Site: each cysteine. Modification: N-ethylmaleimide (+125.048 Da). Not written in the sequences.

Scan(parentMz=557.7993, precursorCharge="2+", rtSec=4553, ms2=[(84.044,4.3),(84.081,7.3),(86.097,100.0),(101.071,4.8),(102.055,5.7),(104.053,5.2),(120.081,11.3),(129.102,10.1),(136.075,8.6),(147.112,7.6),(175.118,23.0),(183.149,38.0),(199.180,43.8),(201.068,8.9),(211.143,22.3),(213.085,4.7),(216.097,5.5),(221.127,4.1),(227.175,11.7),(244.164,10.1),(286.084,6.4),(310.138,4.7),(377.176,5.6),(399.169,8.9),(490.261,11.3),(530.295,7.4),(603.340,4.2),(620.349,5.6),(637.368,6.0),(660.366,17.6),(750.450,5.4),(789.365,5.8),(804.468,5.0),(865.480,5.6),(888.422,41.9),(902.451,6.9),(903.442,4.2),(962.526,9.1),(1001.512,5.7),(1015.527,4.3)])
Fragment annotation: 175.118 = y1 +R | 377.176 = y3 +SD | 490.261 = y4 +L | 603.340 = y5 +L | 660.366 = y6 +G | 888.422 = y7 +C | 1001.512 = y8 +L | 227.175 = b2 +LL | 199.180 = a2 | 286.084 = int(CG) | 399.169 = int(LCG) | 86.097 = Imm-L/I
Putative IDs:
1. LLCGLLSDR [almost certain]
Monoisotopic mass: 1113.5852 Da; Explained intensity: 55%; Bonds covered: 7 of 8; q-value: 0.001; Precursor neutral mass: 1113.584 Da

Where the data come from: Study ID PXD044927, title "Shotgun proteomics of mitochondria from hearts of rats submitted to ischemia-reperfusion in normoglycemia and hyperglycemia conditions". Biological source: Rattus norvegicus. The sample: material: cardiac mitochondria; treatment: ex vivo ischemia-reperfusion; medium: hyperglycemic Krebs-Henseleit buffer. For digestion, trypsin was used. Acquisition instrument: Q Exactive HF.